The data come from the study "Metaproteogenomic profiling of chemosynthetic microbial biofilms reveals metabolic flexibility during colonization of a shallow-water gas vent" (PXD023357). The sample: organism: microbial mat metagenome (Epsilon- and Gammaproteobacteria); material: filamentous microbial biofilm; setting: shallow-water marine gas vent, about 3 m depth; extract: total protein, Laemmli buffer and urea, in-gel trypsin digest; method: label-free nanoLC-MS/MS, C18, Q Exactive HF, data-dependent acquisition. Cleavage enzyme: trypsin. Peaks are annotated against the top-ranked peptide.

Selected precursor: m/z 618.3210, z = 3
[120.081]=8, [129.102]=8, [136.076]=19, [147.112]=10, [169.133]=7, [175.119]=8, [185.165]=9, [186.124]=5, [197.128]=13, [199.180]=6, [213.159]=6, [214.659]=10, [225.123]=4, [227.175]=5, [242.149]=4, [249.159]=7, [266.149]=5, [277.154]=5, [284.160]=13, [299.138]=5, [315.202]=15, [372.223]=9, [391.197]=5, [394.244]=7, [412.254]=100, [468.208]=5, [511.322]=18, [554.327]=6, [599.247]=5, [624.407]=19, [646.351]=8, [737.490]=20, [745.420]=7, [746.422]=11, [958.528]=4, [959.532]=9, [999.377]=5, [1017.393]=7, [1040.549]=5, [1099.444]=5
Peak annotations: none made
Peptide matches: no confident match
Observed mass: 1851.941 Da